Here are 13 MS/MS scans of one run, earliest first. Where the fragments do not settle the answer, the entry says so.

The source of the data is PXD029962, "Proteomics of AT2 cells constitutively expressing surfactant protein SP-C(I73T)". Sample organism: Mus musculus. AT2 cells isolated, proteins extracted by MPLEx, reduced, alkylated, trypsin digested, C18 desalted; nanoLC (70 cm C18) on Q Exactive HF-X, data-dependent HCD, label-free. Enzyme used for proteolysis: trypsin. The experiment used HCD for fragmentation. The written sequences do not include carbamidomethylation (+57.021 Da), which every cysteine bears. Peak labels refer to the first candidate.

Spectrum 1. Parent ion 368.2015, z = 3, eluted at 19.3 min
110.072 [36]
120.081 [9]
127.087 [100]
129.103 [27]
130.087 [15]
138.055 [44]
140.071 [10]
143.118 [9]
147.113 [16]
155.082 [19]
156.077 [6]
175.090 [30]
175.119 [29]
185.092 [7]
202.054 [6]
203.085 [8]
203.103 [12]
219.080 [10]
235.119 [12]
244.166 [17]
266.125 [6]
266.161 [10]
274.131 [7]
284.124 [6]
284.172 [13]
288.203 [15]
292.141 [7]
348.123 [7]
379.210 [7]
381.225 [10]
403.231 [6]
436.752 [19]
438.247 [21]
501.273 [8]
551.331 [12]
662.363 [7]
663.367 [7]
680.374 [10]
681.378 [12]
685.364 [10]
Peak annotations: y1 = 175.119, y7++ = 436.752, a2 = 203.103, y5-NH3 = 685.364, y8++ = 501.273, b3-H2O = 284.124
Suggested sequence: TEAVERLER
Probability correct: 90%
Precursor error: +4.4 ppm | Organism: Mus musculus | Neutral mass: 1101.583 Da
Apparently also in the isolation window: AMAM[+15.9949]ELGPHK [z=3] - y1 = 147.113, b2 = 203.085, y2 = 284.172, y3 = 381.225, y4 = 438.247, y5 = 551.331, y6 = 680.374

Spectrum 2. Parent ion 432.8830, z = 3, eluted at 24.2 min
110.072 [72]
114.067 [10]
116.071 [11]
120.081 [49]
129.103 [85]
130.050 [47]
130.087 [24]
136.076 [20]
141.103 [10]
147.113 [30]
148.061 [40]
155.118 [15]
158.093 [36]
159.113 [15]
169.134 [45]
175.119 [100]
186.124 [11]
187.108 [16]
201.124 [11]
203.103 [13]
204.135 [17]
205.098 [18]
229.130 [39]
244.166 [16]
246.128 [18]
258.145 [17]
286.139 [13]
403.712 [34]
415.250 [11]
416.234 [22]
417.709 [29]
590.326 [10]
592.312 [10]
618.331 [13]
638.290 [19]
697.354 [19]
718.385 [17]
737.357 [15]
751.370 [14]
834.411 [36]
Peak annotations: immonium H = 110.072, y1-H2O = 130.050, y1 = 148.061, b8 = 834.411, b8++ = 417.709, b7 = 697.354
Suggested sequence: KPVEEGGHLMAE
Probability correct: 90%
Precursor error: +7.1 ppm | Neutral mass: 1295.627 Da

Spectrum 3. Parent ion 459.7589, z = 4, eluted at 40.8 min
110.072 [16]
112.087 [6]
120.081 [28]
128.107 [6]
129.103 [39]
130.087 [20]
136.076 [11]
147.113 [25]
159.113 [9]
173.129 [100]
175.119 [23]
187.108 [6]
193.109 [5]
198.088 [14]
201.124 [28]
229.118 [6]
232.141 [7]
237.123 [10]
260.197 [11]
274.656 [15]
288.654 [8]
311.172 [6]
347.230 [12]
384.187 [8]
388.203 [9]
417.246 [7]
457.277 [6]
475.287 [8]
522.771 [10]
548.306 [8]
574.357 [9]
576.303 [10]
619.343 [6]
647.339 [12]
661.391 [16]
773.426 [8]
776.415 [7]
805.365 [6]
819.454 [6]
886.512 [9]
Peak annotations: a2 = 173.129, y1-H2O = 129.103, b2 = 201.124, y1 = 147.113, y1-NH3 = 130.087, immonium H = 110.072, y6 = 661.391, y3 = 347.230, y2 = 260.197, b11-H2O++ = 522.771, y5 = 574.357, internal SV-CO = 159.113, y4 = 475.287, b8 = 776.415, internal SV = 187.108, y4-H2O = 457.277, b4-H2O = 311.172, immonium R-NH3 = 112.087
Suggested sequence: SLGARPGHAQSLSVQSIK
Probability correct: 90%
Precursor error: +2.8 ppm | Organism: Mus musculus | Neutral mass: 1835.006 Da

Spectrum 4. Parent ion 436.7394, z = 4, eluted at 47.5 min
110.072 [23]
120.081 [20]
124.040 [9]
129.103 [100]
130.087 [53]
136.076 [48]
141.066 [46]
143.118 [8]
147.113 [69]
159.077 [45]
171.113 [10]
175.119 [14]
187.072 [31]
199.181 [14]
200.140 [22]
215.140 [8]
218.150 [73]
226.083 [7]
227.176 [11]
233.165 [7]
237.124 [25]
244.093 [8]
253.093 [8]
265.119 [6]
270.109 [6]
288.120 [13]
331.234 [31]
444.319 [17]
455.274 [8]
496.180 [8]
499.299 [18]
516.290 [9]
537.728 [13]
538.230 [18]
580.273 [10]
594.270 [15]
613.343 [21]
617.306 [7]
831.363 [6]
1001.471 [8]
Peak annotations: y1-H2O = 129.103, y2 = 218.150, y1 = 147.113, y1-NH3 = 130.087, immonium Y = 136.076, y3 = 331.234, immonium H = 110.072, y2-H2O = 200.140, y4 = 444.319, b10++ = 594.270, internal GET = 288.120, b2 = 171.113, internal DHEN = 496.180, a2 = 143.118, internal GET-H2O = 270.109
Suggested sequence: LGETYKDHENIIIAK
Probability correct: 90%
Precursor error: +4.7 ppm | Organism: Mus musculus | Neutral mass: 1742.928 Da

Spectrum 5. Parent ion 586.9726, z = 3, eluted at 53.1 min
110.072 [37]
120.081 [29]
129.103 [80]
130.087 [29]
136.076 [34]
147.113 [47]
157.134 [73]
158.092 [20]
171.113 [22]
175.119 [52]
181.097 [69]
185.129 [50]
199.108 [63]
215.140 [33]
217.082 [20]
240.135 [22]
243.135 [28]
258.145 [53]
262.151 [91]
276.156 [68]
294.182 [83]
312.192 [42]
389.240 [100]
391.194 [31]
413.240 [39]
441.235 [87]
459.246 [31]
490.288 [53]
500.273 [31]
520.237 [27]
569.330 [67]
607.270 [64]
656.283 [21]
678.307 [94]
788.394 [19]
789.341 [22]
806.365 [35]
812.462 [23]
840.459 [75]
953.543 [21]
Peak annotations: y6 = 678.307, y2 = 262.151, b7 = 840.459, a2 = 157.134, y5 = 607.270, y1 = 175.119, b2 = 185.129, y7 = 806.365, y3 = 391.194, y4 = 520.237, a7 = 812.462, y7-NH3 = 789.341, b8 = 953.543, y1-NH3 = 158.092
Suggested sequence: LAELRQELQASEESR
Probability correct: 99%
Precursor error: +2.9 ppm | Organism: Mus musculus | Neutral mass: 1757.896 Da

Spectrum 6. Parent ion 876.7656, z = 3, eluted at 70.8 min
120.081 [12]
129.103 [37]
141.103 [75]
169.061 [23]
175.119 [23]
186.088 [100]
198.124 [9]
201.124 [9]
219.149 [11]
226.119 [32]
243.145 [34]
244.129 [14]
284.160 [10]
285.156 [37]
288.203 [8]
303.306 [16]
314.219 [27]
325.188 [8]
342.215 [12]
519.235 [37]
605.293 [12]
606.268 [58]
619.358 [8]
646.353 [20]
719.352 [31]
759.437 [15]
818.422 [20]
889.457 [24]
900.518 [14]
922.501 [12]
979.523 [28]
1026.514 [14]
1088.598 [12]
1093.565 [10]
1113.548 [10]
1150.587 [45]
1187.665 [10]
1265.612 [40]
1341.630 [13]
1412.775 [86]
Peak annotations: b2 = 186.088, y5 = 606.268, y4 = 519.235, b3 = 285.156, y6 = 719.352, y8 = 889.457, y1 = 175.119, b2-NH3 = 169.061, y7 = 818.422, y9 = 1026.514, y12 = 1341.630, y11-H2O++ = 605.293, y10 = 1113.548
Suggested sequence: GQVLSTINTNQMNNSHAVISPCSR
Probability correct: 90%
Precursor error: +7.8 ppm | Organism: Mus musculus | Neutral mass: 2627.275 Da

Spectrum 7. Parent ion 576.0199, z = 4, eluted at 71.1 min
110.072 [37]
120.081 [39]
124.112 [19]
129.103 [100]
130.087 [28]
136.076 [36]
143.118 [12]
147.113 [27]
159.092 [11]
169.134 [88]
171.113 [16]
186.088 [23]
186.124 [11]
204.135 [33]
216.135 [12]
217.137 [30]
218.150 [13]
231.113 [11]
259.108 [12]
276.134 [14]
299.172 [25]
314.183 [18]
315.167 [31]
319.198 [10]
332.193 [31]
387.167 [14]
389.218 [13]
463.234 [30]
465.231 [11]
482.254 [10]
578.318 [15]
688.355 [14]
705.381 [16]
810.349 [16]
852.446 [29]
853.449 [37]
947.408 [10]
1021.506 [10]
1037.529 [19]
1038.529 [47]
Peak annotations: y1-H2O = 129.103, immonium F = 120.081, immonium H = 110.072, immonium Y = 136.076, internal KGE = 315.167, a2 = 217.137, y1-NH3 = 130.087, y1 = 147.113, y7 = 810.349, y2 = 218.150, y8 = 947.408, y3 = 319.198
Suggested sequence: LMNSKGEYQGVFHCAMETAK
Probability correct: 90%
Precursor error: +5.1 ppm | Organism: Mus musculus | Neutral mass: 2300.050 Da

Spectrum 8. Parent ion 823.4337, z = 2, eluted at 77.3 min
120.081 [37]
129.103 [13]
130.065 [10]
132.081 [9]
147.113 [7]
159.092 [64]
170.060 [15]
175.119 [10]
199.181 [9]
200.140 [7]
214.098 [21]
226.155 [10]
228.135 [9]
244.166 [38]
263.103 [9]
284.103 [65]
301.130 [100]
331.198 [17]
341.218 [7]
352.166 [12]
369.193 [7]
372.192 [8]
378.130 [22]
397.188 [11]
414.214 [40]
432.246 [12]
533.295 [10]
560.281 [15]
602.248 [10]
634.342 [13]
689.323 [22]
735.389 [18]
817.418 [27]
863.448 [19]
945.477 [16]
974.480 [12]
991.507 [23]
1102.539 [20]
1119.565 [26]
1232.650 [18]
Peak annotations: b2 = 301.130, b2-NH3 = 284.103, immonium W = 159.092, b3 = 414.214, y2 = 244.166, y10 = 1119.565, y9 = 991.507, y10-NH3 = 1102.539, y8 = 863.448, y7 = 735.389, y11 = 1232.650, y3 = 331.198, y10++ = 560.281, y1-H2O = 129.103, y6 = 634.342, y4 = 432.246, y9-NH3 = 974.480, b3-NH3 = 397.188, y5 = 533.295, y2-H2O = 226.155, internal NL = 228.135, internal NL-CO = 200.140, y1 = 147.113, internal NLL = 341.218
Suggested sequence: WNLLQQQTTTTSPK
Probability correct: 99%
Precursor error: +3.5 ppm | Organism: Mus musculus | Neutral mass: 1644.853 Da

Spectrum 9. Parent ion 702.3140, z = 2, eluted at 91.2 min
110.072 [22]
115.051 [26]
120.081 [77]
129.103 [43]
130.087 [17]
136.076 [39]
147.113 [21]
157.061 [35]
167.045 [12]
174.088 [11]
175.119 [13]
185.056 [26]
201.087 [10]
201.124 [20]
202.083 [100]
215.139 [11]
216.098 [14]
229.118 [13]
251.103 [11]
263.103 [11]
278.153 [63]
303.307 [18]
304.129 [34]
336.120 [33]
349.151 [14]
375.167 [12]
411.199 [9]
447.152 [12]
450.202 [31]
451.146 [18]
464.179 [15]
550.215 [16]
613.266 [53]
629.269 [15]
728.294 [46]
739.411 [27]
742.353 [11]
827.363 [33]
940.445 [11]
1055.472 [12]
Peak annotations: b2 = 202.083, immonium F = 120.081, y2 = 278.153, y5 = 613.266, y6 = 728.294, y1-H2O = 129.103, immonium Y = 136.076, internal DYG = 336.120, y7 = 827.363, y4 = 450.202, b2-NH3 = 185.056, y1 = 147.113, internal DI-CO = 201.124, internal DYGD = 451.146, y1-NH3 = 130.087, b4 = 464.179, b3 = 349.151, internal DI = 229.118, b4-NH3 = 447.152, y9 = 1055.472, y3-H2O = 375.167, internal FD = 263.103, a2 = 174.088, y8 = 940.445
Suggested sequence: SNFDIVDYGDMK
Probability correct: 99%
Precursor error: +4.2 ppm | Neutral mass: 1402.613 Da

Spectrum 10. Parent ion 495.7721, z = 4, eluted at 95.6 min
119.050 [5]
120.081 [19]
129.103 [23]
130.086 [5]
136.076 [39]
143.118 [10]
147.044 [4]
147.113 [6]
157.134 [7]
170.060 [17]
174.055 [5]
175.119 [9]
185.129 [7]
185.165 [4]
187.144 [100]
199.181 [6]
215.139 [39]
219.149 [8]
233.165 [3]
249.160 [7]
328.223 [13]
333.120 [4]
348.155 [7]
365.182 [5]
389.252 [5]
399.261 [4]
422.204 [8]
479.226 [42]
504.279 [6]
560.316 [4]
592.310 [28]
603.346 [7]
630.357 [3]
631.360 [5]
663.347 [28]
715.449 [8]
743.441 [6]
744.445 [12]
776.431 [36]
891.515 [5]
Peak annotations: immonium Y = 136.076, y1 = 175.119, y5 = 603.346, y4 = 504.279, y3 = 389.252
Suggested sequence: YGLLVAKEEMDKVDTLR
Probability correct: 90%
Precursor error: +9.8 ppm | Organism: Mus musculus | Neutral mass: 1979.059 Da

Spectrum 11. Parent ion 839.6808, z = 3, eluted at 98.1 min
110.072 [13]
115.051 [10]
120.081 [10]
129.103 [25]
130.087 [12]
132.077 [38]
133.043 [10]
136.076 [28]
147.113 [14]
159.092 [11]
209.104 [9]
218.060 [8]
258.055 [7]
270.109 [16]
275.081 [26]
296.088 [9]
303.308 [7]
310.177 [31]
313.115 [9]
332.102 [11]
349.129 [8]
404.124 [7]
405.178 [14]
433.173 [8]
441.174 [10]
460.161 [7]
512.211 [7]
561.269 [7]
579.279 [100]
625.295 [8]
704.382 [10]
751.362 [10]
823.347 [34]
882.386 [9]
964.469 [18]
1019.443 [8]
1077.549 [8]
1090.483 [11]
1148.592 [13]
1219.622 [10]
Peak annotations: y5 = 579.279, y2 = 310.177, immonium Y = 136.076, b2 = 275.081, y1-H2O = 129.103, internal DPG = 270.109, y1 = 147.113, immonium H = 110.072, y1-NH3 = 130.087, immonium W = 159.092, y10 = 1090.483, immonium C(cam) = 133.043, internal HSTD = 441.174, internal AH = 209.104, y8 = 882.386, y9 = 1019.443, internal PGDY = 433.173, b2-NH3 = 258.055, b3 = 404.124, y5-H2O = 561.269
Suggested sequence: NCEEDDYTTWLAHSTDPGDYK
Probability correct: 90%
Precursor error: +5.2 ppm | Organism: Mus musculus | Neutral mass: 2516.021 Da

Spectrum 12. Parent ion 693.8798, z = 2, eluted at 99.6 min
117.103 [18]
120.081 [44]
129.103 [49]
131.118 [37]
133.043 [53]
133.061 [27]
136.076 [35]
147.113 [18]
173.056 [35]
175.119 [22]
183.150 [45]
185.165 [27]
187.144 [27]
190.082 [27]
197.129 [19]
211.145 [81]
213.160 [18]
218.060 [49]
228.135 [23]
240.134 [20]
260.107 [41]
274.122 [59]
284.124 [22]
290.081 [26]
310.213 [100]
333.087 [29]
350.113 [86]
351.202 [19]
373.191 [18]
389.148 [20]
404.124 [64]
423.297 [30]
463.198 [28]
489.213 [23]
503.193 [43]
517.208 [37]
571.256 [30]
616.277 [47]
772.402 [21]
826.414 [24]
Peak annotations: y1-H2O = 129.103, b3-H2O = 284.124, y1 = 147.113
Suggested sequence: EATIQLDELNLK
Probability correct: 60%
Neutral mass: 1385.745 Da

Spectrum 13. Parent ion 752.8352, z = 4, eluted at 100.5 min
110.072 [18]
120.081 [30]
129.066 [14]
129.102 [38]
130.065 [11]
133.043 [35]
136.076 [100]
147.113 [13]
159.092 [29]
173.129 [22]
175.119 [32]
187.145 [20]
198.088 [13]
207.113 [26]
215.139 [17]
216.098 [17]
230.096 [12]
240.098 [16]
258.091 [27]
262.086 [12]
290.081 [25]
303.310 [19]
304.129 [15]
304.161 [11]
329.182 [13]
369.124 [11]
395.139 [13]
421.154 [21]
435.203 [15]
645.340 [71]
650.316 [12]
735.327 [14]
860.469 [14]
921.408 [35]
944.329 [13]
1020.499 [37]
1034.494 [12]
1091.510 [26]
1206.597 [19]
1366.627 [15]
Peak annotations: immonium Y = 136.076, y5 = 645.340, y8 = 1020.499, immonium C(cam) = 133.043, y1 = 175.119, internal PC = 258.091, a2 = 207.113, internal CE = 290.081, internal PCY = 421.154, internal TL-CO = 187.145, y10 = 1206.597, internal NT = 216.098, internal TL = 215.139, y3 = 435.203, y11 = 1366.627, y7 = 860.469, internal NT-H2O = 198.088, internal INT = 329.182, b3 = 395.139, b7 = 944.329, internal CE-CO = 262.086, internal PC-CO = 230.096, y2 = 304.161
Suggested sequence: AYCEPCYINTLEQCSVCSKPIMER
Probability correct: 90%
Precursor error: +3.7 ppm | Organism: Mus musculus | Neutral mass: 3007.312 Da